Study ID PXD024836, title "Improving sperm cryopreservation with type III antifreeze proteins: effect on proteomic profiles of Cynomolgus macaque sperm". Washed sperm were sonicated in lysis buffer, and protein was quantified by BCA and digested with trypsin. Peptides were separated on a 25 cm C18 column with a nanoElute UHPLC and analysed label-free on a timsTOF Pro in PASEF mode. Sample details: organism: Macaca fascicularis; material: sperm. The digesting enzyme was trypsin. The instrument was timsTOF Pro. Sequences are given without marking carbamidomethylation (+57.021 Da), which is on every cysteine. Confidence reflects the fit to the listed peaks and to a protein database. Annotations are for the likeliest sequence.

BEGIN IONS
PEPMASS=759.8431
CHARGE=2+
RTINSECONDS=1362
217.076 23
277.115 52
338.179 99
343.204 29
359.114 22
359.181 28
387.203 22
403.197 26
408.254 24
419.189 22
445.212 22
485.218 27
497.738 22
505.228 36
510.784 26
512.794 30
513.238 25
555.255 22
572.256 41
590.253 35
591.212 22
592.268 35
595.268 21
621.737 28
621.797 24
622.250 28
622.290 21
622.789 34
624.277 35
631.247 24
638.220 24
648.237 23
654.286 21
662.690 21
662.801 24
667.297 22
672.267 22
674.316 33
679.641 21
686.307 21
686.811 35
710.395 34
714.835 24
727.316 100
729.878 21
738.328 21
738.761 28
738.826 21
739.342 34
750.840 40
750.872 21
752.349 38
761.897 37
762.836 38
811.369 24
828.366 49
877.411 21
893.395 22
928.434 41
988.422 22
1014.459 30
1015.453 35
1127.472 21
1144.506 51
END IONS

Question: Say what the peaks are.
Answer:
y5 727.316
y2 338.179
b2 277.115
y6 828.366
y9++ 572.256
parent-H2O++ 750.840
b4 505.228
y11++ isotope 686.811
y8 isotope 1015.453
y4 590.253
b5 592.268
y8 1014.459
y10++ 621.797
y11++ 686.307

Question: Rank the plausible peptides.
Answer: FEVESVTHHDYR (very strong)

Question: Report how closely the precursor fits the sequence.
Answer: The m/z calculates to 759.8522, so the error is -12.0 ppm.

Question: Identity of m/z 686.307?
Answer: At m/z 686.307 the ion is y11++, which denotes the last 11 residues (EVESVTHHDYR), charge 2+.

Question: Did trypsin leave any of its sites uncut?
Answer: Count: 0.

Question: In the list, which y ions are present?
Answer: y2, y4, y5, y6, y8, y9, y10 and y11.